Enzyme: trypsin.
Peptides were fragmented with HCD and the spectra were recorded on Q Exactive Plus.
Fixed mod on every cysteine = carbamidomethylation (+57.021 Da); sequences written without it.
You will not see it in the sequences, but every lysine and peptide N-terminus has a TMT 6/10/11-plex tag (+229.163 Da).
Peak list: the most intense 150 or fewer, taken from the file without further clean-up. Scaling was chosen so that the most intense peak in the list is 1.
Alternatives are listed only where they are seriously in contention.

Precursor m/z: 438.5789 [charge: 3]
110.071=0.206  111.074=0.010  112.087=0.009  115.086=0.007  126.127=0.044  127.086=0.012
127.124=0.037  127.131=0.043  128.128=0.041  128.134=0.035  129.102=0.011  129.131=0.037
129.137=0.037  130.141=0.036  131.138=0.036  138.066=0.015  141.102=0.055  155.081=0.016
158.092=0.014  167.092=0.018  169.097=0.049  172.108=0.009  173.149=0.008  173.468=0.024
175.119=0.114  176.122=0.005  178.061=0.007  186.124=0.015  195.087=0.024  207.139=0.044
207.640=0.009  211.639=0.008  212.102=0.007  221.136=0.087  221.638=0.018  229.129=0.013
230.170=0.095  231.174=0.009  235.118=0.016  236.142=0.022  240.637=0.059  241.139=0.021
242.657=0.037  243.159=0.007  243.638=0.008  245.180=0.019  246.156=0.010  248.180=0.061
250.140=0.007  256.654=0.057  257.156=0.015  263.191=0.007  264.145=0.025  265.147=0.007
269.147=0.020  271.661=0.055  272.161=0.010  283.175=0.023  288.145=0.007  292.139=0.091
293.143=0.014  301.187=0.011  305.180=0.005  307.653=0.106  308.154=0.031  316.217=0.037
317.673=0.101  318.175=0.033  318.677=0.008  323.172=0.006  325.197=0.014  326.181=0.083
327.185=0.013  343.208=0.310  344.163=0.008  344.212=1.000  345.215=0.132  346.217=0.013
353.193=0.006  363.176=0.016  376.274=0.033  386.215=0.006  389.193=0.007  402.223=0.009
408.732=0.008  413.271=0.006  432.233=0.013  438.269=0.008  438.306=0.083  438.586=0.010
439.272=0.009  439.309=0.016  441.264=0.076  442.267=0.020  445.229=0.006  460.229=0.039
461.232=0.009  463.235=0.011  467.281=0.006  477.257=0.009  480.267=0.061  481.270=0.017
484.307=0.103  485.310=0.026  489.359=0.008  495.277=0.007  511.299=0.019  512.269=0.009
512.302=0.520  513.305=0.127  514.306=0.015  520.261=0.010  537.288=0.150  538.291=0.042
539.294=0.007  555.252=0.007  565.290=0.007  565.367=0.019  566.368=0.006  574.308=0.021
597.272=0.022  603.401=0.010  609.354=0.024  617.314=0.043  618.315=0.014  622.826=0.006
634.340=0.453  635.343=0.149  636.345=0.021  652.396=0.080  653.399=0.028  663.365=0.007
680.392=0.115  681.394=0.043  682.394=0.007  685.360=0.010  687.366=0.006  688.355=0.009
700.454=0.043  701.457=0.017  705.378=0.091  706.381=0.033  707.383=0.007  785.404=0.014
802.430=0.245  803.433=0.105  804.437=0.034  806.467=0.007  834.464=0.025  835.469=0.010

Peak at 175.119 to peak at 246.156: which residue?
The two peaks differ by 71.037; this matches alanine (A), residue mass 71.037.

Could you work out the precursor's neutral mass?
The neutral mass is 1312.715 Da, from (m/z − 1.00728) × 3.

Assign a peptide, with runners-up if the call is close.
{"NPAPAPGHPAR": "99%"}

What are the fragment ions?
imm(H) (110.071), imm(H)+i (111.074), imm(R-NH3) (112.087), reporter ion (126.127), int. PG-CO (127.086), reporter ion (127.124), reporter ion (127.131), reporter ion (128.128), reporter ion (128.134), reporter ion (129.131), reporter ion (129.137), reporter ion (130.141), reporter ion (131.138), int. PA-CO (141.102), int. PG (155.081), y1-NH3 (158.092), int. GH-CO (167.092), int. PA (169.097), y3^2 (172.108), y1 (175.119), y1+i (176.122), int. GH (195.087), y2-NH3 (229.129), intact tag (230.170), intact tag+i (231.174), int. HP (235.118), y4^2 (240.637), y4^2+i (241.139), y2 (246.156), y5^2 (269.147), int. PGH (292.139), int. PGH+i (293.143), a1 (316.217), y6^2 (317.673), y6^2+i (318.175), y6^2+2i (318.677), int. PAPG (323.172), y3-H2O (325.197), y3-NH3 (326.181), y3-NH3+i (327.185), y3 (343.208), b1 (344.212), b1+i (345.215), b1+2i (346.217), y7^2 (353.193), int. APGH (363.176), int. PGHP (389.193), a2 (413.271), b2 (441.264), b2+i (442.267), int. PAPGH (460.229), int. PAPGH+i (461.232), y4-NH3 (463.235), b8-H2O^2 (477.257), y4 (480.267), y4+i (481.270), a3 (484.307), a3+i (485.310), b3-NH3 (495.277), b3 (512.302), b3+i (513.305), b3+2i (514.306), y5-NH3 (520.261), y5 (537.288), y5+i (538.291), y5+2i (539.294), b4 (609.354), y6-NH3 (617.314), y6-NH3+i (618.315), y6 (634.340), y6+i (635.343), y6+2i (636.345), a5 (652.396), a5+i (653.399), b5-NH3 (663.365), b5 (680.392), b5+i (681.394), b5+2i (682.394), y7-NH3 (688.355), y7 (705.378), y7+i (706.381), y7+2i (707.383), y8-NH3 (785.404), y8 (802.430), y8+i (803.433), y8+2i (804.437), a7 (806.467), b7 (834.464), b7+i (835.469)

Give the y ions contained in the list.
y1, y2, y3, y4, y5, y6, y7 and y8.

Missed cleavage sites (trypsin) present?
The peptide contains none.

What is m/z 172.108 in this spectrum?
m/z 172.108 = y3^2; the last 3 residues (PAR), charge 2+.